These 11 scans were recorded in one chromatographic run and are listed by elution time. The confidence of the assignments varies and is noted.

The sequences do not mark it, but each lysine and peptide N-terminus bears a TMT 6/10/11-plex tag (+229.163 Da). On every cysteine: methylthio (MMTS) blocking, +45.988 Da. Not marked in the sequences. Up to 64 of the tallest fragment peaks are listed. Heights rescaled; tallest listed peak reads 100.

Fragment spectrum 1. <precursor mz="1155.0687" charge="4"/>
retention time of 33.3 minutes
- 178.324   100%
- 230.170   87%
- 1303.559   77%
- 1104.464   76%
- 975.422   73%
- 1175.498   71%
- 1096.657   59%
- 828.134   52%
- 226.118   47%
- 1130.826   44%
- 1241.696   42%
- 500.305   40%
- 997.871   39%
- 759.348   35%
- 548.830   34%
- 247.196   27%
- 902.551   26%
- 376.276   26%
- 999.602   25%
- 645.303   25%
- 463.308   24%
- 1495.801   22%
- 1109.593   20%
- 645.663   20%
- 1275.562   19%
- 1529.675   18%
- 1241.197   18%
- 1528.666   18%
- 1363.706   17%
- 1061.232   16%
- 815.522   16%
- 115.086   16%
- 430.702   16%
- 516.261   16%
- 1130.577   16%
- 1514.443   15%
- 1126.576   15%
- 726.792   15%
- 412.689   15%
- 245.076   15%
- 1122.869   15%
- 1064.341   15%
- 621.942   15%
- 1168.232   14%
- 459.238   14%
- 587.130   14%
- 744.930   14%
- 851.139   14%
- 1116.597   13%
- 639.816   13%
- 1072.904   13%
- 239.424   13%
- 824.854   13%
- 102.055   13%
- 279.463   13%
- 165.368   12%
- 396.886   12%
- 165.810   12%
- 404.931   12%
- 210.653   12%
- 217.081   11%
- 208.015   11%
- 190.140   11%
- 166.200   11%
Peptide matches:
1. DGGGENTDEAQPQPQSQS[+79.9663]PSSNKRPSNSTPPPTQLSK picked at isotope +1 - 0.60
2. DGGGENTDEAQPQPQS[+79.9663]QSPSSNKRPSNSTPPPTQLSK picked at isotope +1 - 0.15
Neutral mass: 4616.246 Da (M+1 peak)
Peak annotations, taking the likeliest candidate:
376.276 → y(1)
463.308 → y(2)
902.551 → y(6)
999.602 → y(7)
500.305 → y(7)++
1096.657 → y(8)
548.830 → y(8)++
1241.197 → y(19)++
459.238 → b(3)
516.261 → b(4)
645.303 → b(5)
759.348 → b(6)
975.422 → b(8)
1104.464 → b(9)
1175.498 → b(10)
1303.559 → b(11)
1528.666 → b(13)
1495.801 → y(24)-H3PO4++
1275.562 → a(11)
217.081 → internal TD
226.118 → internal QP
245.076 → internal DE
102.055 → E immonium
230.170 → intact tag
1241.696 → y(19)++ M+1
1529.675 → b(13) M+1

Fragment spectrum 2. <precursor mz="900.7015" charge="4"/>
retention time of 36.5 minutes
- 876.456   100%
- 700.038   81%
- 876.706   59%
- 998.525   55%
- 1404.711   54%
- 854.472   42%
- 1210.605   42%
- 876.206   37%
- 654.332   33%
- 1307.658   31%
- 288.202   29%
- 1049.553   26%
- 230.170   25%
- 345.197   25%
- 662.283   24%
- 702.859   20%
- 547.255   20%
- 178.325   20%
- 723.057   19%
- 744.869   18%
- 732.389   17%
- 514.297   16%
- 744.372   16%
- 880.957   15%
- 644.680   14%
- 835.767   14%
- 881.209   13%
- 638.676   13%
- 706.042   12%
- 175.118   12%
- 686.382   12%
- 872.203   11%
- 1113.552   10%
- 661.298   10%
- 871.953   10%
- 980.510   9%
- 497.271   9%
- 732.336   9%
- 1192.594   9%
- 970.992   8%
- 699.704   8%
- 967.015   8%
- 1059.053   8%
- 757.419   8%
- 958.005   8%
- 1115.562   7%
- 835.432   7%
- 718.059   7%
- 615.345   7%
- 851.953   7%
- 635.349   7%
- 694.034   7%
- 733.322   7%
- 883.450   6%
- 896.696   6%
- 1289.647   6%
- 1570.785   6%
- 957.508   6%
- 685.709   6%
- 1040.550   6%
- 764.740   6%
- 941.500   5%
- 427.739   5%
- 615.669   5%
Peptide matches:
1. N[+0.9840]S[+79.9663]DNAPEKGNKSPSPPPDGSPAATPEIR picked at isotope +1 - 0.70
2. NSDNAPEKGNKSPS[+79.9663]PPPDGSPAATPEIR picked at isotope +2 - 0.10
Neutral mass: 3598.777 Da (M+1 peak)
Peak annotations, taking the likeliest candidate:
175.118 → y(1)
288.202 → y(2)
514.297 → y(4)
615.345 → y(5)
686.382 → y(6)
757.419 → y(7)
854.472 → y(8)
427.739 → y(8)++
941.500 → y(9)
998.525 → y(10)
1113.552 → y(11)
1210.605 → y(12)
1307.658 → y(13)
654.332 → y(13)++
1404.711 → y(14)
702.859 → y(14)++
345.197 → b(1)
497.271 → y(4)-NH3
980.510 → y(10)-H2O
1192.594 → y(12)-H2O
1289.647 → y(13)-H2O
1570.785 → y(16)-H2O
230.170 → intact tag

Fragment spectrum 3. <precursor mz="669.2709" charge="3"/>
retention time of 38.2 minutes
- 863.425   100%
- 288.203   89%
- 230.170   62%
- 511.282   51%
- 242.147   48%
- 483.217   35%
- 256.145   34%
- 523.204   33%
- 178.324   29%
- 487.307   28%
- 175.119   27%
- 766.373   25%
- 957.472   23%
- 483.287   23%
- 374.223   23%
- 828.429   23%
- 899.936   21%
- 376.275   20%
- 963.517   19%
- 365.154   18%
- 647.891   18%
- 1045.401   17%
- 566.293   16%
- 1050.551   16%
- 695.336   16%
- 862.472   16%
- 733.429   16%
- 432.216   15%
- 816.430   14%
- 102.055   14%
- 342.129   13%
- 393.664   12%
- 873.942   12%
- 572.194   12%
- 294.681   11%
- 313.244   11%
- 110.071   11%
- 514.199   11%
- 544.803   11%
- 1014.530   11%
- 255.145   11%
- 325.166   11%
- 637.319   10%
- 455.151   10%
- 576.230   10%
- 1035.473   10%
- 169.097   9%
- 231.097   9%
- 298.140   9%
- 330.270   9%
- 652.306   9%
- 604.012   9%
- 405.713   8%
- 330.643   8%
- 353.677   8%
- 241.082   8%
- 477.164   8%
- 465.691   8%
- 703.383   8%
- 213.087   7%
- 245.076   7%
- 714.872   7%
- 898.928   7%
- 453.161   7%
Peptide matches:
1. GSHCS[+79.9663]GSGDPAEYN[+0.9840]LR - 0.90
Theoretical neutral mass: 2004.7910 Da | Precursor mass error: -0.1 ppm | Bonds covered: 10 of 15 | Neutral mass: 2004.791 Da
Peak annotations:
175.119 → y(1)
288.203 → y(2)
566.293 → y(4)
695.336 → y(5)
766.373 → y(6)
863.425 → y(7)
432.216 → y(7)++
1035.473 → y(9)
374.223 → b(2)
511.282 → b(3)
256.145 → b(3)++
330.643 → b(4)++
572.194 → b(9)++
365.154 → b(5)-H3PO4++
393.664 → b(6)-H3PO4++
477.164 → b(7)-H2O++
465.691 → b(8)-H3PO4++
1045.401 → b(9)-H3PO4
523.204 → b(9)-H3PO4++
483.287 → a(3)
169.097 → internal PA
213.087 → internal DP
298.140 → internal PAE
576.230 → internal PAEYN[+0.9840]
102.055 → E immonium
110.071 → H immonium
230.170 → intact tag

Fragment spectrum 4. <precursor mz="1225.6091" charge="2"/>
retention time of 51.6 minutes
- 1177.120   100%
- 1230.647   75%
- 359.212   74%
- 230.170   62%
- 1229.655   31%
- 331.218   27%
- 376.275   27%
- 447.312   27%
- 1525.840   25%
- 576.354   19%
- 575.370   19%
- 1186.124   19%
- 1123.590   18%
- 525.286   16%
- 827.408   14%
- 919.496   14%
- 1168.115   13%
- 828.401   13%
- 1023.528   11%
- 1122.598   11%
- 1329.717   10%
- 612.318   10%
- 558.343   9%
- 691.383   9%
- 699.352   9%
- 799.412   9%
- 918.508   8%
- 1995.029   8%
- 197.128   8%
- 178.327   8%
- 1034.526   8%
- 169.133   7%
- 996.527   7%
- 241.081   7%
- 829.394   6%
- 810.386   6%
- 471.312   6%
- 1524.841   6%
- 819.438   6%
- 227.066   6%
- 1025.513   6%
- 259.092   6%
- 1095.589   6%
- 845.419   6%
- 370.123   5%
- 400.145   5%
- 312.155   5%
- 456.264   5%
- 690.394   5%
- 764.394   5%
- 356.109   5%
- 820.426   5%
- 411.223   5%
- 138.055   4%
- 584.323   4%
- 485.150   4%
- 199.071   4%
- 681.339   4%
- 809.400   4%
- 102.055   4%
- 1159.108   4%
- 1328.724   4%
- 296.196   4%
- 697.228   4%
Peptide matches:
1. EPSSS[+79.9663]QPVVPVDVEDQ[+0.9840]AK - 0.50
2. EPS[+79.9663]SSQPVVPVDVEDQAK picked at isotope +1 - 0.15
3. EPSS[+79.9663]SQPVVPVDVEDQAK picked at isotope +1 - 0.10
4. EPSSS[+79.9663]QPVVPVDVEDQAK picked at isotope +1 - 0.10
Source protein: Pre-B-cell leukemia transcription factor-interacting protein 1 (Pbxip1, Q3TVI8) | Position in protein: 162-179 | Neutral mass: 2449.204 Da
Peak annotations, taking the likeliest candidate:
376.275 → y(1)
447.312 → y(2)
576.354 → y(3)
691.383 → y(4)
820.426 → y(5)
919.496 → y(6)
1034.526 → y(7)
1230.647 → y(9)
1329.717 → y(10)
1525.840 → y(12)
359.212 → b(1)
456.264 → b(2)
558.343 → y(3)-H2O
525.286 → b(3)-H2O
612.318 → b(4)-H2O
699.352 → b(5)-H3PO4
827.408 → b(6)-H3PO4
1023.528 → b(8)-H3PO4
1122.598 → b(9)-H3PO4
331.218 → a(1)
169.133 → internal PV-CO
197.128 → internal PV
296.196 → internal PVV
312.155 → internal PVD
411.223 → internal VPVD
102.055 → E immonium
230.170 → intact tag

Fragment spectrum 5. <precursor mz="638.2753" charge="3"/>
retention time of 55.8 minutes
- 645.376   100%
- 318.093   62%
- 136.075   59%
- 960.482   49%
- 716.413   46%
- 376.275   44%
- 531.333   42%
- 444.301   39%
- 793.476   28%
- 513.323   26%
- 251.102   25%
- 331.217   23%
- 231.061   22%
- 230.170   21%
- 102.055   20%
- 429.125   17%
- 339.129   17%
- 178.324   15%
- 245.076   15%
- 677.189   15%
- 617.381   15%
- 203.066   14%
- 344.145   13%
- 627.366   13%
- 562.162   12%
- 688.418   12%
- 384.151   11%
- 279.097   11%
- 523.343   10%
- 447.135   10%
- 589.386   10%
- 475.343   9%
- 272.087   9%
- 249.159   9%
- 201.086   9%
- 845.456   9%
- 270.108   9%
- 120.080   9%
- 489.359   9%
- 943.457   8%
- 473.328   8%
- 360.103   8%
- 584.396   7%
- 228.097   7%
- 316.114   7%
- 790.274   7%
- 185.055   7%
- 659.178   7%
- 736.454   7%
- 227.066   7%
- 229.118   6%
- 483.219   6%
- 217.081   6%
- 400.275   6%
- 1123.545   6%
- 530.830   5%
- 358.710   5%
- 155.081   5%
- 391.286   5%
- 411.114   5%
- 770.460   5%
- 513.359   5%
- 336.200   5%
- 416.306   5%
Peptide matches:
1. TLSNAEDYLDDEDS[-18.0106]D - 0.65
2. TLSNAEDYLDDEDSD[-18.0106] - 0.20
Source protein: Osteoclast-stimulating factor 1 (Ostf1, Q62422) | Position in protein: 201-215 | Neutral mass: 1911.804 Da
Peak annotations, taking the likeliest candidate:
203.066 → y(2)
318.093 → y(3)
447.135 → y(4)
562.162 → y(5)
677.189 → y(6)
790.274 → y(7)
331.217 → b(1)
444.301 → b(2)
531.333 → b(3)
645.376 → b(4)
716.413 → b(5)
845.456 → b(6)
960.482 → b(7)
1123.545 → b(8)
185.055 → y(2)-H2O
429.125 → y(4)-H2O
659.178 → y(6)-H2O
513.323 → b(3)-H2O
627.366 → b(4)-H2O
943.457 → b(7)-NH3
416.306 → a(2)
617.381 → a(4)
688.418 → a(5)
201.086 → internal AE
217.081 → internal ED-CO
227.066 → internal ED-H2O
229.118 → internal LD
231.061 → internal DD
245.076 → internal ED
251.102 → internal DY-CO
279.097 → internal DY
316.114 → internal AED
344.145 → internal LDD
360.103 → internal DDE
102.055 → E immonium
136.075 → Y immonium
230.170 → intact tag

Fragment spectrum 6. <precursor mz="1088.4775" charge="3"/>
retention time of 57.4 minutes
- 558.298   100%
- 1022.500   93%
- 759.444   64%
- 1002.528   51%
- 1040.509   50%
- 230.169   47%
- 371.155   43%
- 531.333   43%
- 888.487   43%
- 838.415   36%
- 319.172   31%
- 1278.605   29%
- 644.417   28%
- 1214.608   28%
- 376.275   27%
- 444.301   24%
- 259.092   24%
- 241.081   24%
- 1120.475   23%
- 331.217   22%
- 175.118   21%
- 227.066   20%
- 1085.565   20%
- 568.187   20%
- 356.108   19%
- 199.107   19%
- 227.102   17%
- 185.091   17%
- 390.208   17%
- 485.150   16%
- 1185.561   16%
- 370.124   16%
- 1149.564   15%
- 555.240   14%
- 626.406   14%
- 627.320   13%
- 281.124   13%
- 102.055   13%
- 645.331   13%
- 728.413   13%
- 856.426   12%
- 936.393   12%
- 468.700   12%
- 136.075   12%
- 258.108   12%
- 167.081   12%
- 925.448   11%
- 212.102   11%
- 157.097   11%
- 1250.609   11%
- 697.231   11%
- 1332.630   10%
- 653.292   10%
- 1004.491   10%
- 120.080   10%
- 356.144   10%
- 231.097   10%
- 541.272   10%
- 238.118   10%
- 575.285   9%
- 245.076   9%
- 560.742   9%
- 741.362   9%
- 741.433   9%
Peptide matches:
1. TISIDENM[+15.9949]EPSPTGDFYPSPNS[+79.9663]PAAGSR picked at isotope +1 - 0.98
Theoretical neutral mass: 3261.4376 Da | Bonds covered: 15 of 27 | Neutral mass: 3262.411 Da (M+1 peak)
Peak annotations:
175.118 → y(1)
319.172 → y(3)
390.208 → y(4)
558.298 → y(6)
936.393 → y(9)
468.700 → y(9)++
1120.475 → y(11)
560.742 → y(11)++
331.217 → b(1)
444.301 → b(2)
531.333 → b(3)
644.417 → b(4)
759.444 → b(5)
888.487 → b(6)
1002.528 → b(7)
1149.564 → b(8)
1278.605 → b(9)
541.272 → y(6)-NH3
627.320 → y(7)-H3PO4
741.362 → y(8)-H3PO4
838.415 → y(9)-H3PO4
925.448 → y(10)-H3PO4
1022.500 → y(11)-H3PO4
1185.561 → y(12)-H3PO4
1332.630 → y(13)-H3PO4
626.406 → b(4)-H2O
741.433 → b(5)-H2O
1085.565 → b(8)-CH4SO
1214.608 → b(9)-CH4SO
1250.609 → a(9)
157.097 → internal PS-CO
167.081 → internal PS-H2O
185.091 → internal PS
199.107 → internal PT
212.102 → internal PN
227.066 → internal DE-H2O
227.102 → internal EP
245.076 → internal DE
371.155 → internal PTGD
555.240 → internal PSPTGD
102.055 → E immonium
120.080 → F immonium
136.075 → Y immonium
230.169 → intact tag

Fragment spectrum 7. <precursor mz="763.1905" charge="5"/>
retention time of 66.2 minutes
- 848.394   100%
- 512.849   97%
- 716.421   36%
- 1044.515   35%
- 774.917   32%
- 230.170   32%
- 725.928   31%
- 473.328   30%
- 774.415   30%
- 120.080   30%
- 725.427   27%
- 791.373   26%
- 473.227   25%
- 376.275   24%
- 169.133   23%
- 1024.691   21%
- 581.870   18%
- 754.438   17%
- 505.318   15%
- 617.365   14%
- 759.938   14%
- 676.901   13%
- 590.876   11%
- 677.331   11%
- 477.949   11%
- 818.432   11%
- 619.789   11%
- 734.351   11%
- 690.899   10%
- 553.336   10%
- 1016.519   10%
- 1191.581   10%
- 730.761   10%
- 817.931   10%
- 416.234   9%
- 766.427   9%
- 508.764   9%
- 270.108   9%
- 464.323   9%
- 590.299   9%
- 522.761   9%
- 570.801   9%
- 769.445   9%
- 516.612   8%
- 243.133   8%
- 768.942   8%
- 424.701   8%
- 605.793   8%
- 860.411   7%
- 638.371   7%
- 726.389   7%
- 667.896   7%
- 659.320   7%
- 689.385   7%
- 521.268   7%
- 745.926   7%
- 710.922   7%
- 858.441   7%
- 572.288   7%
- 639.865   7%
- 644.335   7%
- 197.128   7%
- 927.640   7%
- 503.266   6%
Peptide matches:
1. ADSSSGGGPVFSSTGILEQGLSPGDSS[+79.9663]PPKPK picked at isotope +1 - 0.75
2. ADSSSGGGPVFSSTGILEQGLSPGDS[+79.9663]SPPKPK picked at isotope +1 - 0.20
Source protein: Rho GTPase-activating protein 17 (Arhgap17, Q3UIA2) | Position in protein: 549-580 | Neutral mass: 3810.916 Da (M+1 peak)
Peak annotations, taking the likeliest candidate:
376.275 → y(1)
473.328 → y(2)
927.640 → y(4)
464.323 → y(4)++
1024.691 → y(5)
512.849 → y(5)++
639.865 → y(7)++
774.415 → y(10)++
516.612 → y(10)+++
817.931 → y(11)++
416.234 → b(2)
503.266 → b(3)
590.299 → b(4)
677.331 → b(5)
734.351 → b(6)
791.373 → b(7)
848.394 → b(8)
1044.515 → b(10)
1191.581 → b(11)
590.876 → y(7)-H3PO4++
676.901 → y(9)-H3PO4++
725.427 → y(10)-H3PO4++
768.942 → y(11)-H3PO4++
572.288 → b(4)-H2O
659.320 → b(5)-H2O
1016.519 → a(10)
169.133 → internal PV-CO
197.128 → internal PV
243.133 → internal LE
270.108 → internal PGD
120.080 → F immonium
230.170 → intact tag
725.928 → y(10)-H3PO4++ M+1
769.445 → y(11)-H3PO4++ M+1
774.917 → y(10)++ M+1
818.432 → y(11)++ M+1

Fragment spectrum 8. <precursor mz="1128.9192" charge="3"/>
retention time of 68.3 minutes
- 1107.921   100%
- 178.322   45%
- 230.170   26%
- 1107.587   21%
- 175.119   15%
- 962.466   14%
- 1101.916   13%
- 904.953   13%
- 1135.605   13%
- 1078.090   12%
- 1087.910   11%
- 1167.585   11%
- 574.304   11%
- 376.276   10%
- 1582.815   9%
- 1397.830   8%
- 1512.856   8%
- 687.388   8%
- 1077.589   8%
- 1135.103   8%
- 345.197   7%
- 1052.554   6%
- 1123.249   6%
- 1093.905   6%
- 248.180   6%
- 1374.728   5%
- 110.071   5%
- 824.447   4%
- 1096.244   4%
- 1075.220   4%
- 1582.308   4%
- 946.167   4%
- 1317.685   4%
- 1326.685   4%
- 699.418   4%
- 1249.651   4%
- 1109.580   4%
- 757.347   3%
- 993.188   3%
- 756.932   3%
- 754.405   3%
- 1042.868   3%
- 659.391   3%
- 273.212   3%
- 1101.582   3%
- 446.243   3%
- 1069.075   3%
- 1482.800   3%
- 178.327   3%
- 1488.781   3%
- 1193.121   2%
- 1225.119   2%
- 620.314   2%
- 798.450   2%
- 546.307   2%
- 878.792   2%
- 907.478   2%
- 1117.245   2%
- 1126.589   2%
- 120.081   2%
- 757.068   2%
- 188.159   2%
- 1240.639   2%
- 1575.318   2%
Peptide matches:
1. DTQLHLDDALRGQ[+0.9840]DDLKEQLAM[+15.9949]VER - 0.85
Theoretical neutral mass: 3383.7397 Da | Precursor mass error: -1.2 ppm | Bonds covered: 11 of 24 | Source protein: Myosin-4 (Myh4, Q5SX39) | Position in protein: 1656-1680 | Neutral mass: 3383.736 Da
Peak annotations:
175.119 → y(1)
1109.580 → y(17)++
345.197 → b(1)
446.243 → b(2)
574.304 → b(3)
687.388 → b(4)
824.447 → b(5)
1052.554 → b(7)
1167.585 → b(8)
754.405 → b(11)++
904.953 → b(14)++
962.466 → b(15)++
798.450 → y(7)-CH4SO
1397.830 → y(10)-CH4SO
1512.856 → y(11)-CH4SO
1077.589 → y(17)-CH4SO++
1317.685 → b(19)-NH3++
546.307 → a(3)
659.391 → a(4)
1107.587 → precursor-CH4SO+++
1123.249 → precursor-NH3+++
110.071 → H immonium
230.170 → intact tag
1078.090 → y(17)-CH4SO++ M+1

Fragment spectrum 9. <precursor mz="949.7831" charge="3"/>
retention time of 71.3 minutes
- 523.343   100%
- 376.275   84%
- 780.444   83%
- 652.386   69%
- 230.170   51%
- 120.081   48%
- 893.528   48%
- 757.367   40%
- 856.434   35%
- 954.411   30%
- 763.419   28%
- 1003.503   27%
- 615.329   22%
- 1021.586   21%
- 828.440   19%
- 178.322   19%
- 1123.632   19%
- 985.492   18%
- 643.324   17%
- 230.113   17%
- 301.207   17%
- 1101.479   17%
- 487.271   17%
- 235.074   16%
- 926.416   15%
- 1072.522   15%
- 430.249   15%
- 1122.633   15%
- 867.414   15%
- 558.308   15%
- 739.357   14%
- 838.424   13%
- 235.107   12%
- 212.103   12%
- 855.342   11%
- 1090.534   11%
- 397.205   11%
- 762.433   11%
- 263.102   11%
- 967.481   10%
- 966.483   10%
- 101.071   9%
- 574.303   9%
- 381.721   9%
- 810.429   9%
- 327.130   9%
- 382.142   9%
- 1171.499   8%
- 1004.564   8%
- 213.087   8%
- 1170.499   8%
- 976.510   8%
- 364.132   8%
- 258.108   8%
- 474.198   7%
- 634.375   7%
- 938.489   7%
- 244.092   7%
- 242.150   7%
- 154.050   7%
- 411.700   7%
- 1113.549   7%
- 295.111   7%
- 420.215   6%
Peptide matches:
1. AEGSS[+79.9663]NVFSM[+15.9949]FDQTQIQEFK - 0.95
Theoretical neutral mass: 2846.3240 Da | Precursor mass error: +1.2 ppm | Bonds covered: 14 of 19 | Source protein: Myosin regulatory light chain 11 (Myl11, P97457) | Position in protein: 12-31 | Neutral mass: 2846.327 Da
Peak annotations:
376.275 → y(1)
523.343 → y(2)
652.386 → y(3)
780.444 → y(4)
893.528 → y(5)
1021.586 → y(6)
1122.633 → y(7)
301.207 → b(1)
430.249 → b(2)
487.271 → b(3)
574.303 → b(4)
855.342 → b(6)
954.411 → b(7)
1101.479 → b(8)
634.375 → y(3)-H2O
762.433 → y(4)-H2O
763.419 → y(4)-NH3
381.721 → y(4)-H2O++
1004.564 → y(6)-NH3
643.324 → b(5)-H3PO4
757.367 → b(6)-H3PO4
856.434 → b(7)-H3PO4
1003.503 → b(8)-H3PO4
1090.534 → b(9)-H3PO4
1170.499 → b(9)-H2O
926.416 → a(7)
212.103 → internal QT-H2O
230.113 → internal QT
235.074 → internal SM[+15.9949]
235.107 → internal FS
242.150 → internal QI
244.092 → internal DQ
258.108 → internal QE
263.102 → internal FD
295.111 → internal M[+15.9949]F
364.132 → internal FSM[+15.9949]-H2O
382.142 → internal FSM[+15.9949]
101.071 → Q immonium
120.081 → F immonium
230.170 → intact tag
1123.632 → y(7) M+1
1171.499 → b(9)-H2O M+1

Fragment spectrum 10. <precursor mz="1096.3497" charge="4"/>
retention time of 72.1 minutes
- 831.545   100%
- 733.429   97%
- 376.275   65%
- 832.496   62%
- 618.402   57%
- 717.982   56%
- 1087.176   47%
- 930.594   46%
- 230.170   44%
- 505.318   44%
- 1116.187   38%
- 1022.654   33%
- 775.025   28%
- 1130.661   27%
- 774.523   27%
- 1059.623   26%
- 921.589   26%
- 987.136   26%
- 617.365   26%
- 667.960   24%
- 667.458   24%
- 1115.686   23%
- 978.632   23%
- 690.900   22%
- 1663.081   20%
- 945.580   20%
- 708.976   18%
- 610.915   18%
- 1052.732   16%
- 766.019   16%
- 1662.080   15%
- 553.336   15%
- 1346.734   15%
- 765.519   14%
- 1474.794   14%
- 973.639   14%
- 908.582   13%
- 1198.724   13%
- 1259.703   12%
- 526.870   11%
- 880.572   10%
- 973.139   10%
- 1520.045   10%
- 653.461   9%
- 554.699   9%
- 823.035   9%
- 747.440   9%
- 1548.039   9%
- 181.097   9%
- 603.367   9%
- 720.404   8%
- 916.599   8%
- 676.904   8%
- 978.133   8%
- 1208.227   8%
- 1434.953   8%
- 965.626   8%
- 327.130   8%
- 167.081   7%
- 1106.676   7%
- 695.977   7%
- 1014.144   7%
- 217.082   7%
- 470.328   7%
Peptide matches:
1. RKPVLPALTINPTIAEGPSPT[+79.9663]SEGASEANLVDLQ[+0.9840]K - 0.90
Theoretical neutral mass: 4381.3754 Da | Precursor mass error: -1.3 ppm | Bonds covered: 23 of 34 | Source protein: Dual specificity mitogen-activated protein kinase kinase 2 (Map2k2, Q63932) | Position in protein: 5-39 | Neutral mass: 4381.370 Da
Peak annotations:
376.275 → y(1)
505.318 → y(2)
618.402 → y(3)
733.429 → y(4)
832.496 → y(5)
945.580 → y(6)
1059.623 → y(7)
1130.661 → y(8)
1259.703 → y(9)
1346.734 → y(10)
1474.794 → y(12)
470.328 → b(4)++
1052.732 → b(5)
526.870 → b(5)++
610.915 → b(7)++
667.458 → b(8)++
1434.953 → b(9)
717.982 → b(9)++
1548.039 → b(10)
774.523 → b(10)++
1662.080 → b(11)
831.545 → b(11)++
554.699 → b(11)+++
930.594 → b(13)++
987.136 → b(14)++
1022.654 → b(15)++
1087.176 → b(16)++
1115.686 → b(17)++
708.976 → b(9)-H2O++
765.519 → b(10)-H2O++
823.035 → b(11)-NH3++
921.589 → b(13)-H2O++
978.133 → b(14)-H2O++
978.632 → b(14)-NH3++
1014.144 → b(15)-NH3++
1106.676 → b(17)-H2O++
1198.724 → b(19)-H2O++
1520.045 → a(10)
217.082 → internal SE
230.170 → intact tag
667.960 → b(8)++ M+1
766.019 → b(10)-H2O++ M+1
775.025 → b(10)++ M+1
1116.187 → b(17)++ M+1
1663.081 → b(11) M+1

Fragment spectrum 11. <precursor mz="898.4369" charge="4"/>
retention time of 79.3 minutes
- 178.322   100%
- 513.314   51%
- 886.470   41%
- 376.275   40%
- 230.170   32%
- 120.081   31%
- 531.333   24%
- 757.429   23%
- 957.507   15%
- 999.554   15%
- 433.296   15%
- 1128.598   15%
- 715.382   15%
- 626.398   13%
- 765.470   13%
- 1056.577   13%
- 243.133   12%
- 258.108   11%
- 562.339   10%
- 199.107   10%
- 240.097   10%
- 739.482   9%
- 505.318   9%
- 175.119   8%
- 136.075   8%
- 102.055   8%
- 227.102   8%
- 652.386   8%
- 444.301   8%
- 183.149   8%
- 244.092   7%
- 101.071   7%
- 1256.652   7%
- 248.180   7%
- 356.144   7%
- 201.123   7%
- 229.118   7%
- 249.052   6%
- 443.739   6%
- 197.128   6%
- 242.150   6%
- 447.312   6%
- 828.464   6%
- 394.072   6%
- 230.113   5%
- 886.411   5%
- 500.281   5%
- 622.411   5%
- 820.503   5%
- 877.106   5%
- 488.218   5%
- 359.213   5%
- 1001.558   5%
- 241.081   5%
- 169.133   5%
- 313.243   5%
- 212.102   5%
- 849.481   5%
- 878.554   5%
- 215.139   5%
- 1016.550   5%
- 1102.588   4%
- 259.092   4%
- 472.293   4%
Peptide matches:
1. TLSPEELEQLDCELQEMDPENMLLPAGLR picked at isotope +2 - 0.85
Theoretical neutral mass: 3587.7070 Da | Bonds covered: 11 of 28 | Source protein: Tropomodulin-4 (Tmod4, Q9JLH8) | Position in protein: 22-50 | Neutral mass: 3589.718 Da (M+2 peak)
Peak annotations:
175.119 → y(1)
513.314 → y(5)
626.398 → y(6)
739.482 → y(7)
444.301 → b(2)
531.333 → b(3)
757.429 → b(5)
886.470 → b(6)
999.554 → b(7)
1128.598 → b(8)
1256.652 → b(9)
242.150 → internal AGL
356.144 → internal PEE
394.072 → internal DCE
488.218 → internal ENML
101.071 → Q immonium
102.055 → E immonium
230.170 → intact tag

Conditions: Material from Mus musculus was analysed. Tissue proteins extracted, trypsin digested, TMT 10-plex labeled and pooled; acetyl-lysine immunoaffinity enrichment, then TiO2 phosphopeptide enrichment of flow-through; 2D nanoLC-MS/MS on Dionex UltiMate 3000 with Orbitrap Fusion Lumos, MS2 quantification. Protein cleavage by trypsin. Note that the instrument was Orbitrap Fusion Lumos.